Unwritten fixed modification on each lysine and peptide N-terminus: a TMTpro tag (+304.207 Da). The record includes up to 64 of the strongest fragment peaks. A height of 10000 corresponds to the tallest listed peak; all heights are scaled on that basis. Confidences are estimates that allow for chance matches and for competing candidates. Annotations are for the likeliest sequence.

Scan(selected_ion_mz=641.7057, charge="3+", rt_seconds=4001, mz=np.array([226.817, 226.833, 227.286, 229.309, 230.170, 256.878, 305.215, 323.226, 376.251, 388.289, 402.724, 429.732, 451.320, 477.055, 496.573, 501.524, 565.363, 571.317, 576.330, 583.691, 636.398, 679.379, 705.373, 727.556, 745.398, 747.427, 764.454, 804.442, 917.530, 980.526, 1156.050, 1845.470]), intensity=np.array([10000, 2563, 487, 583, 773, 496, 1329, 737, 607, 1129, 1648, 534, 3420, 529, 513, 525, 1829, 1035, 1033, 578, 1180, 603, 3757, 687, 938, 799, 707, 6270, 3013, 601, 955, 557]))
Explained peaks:
y_1 +K 451.32
y_2 +N 565.36
y_3 +A 636.40
y_4 +Q 764.45
b_1 +A 376.25
b_3 +EA 576.33
b_4 +Q[Deamidated] 705.37
b_5 +V 804.44
b_6 +I 917.53
y_4-NH3 747.43
cleaved tag 305.22
Ranked matches:
1) AEAQ[Deamidated]VIIEQANK (almost certain, 99%)
Theoretical neutral mass: 1922.0970 Da; Precursor error: -0.9 ppm; Matched intensity: 47%; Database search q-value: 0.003; Order not shown by the fragments: E2-A3, I7-E8

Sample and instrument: The protein sample was treated with trypsin for digestion. MS instrument: Orbitrap Fusion Lumos.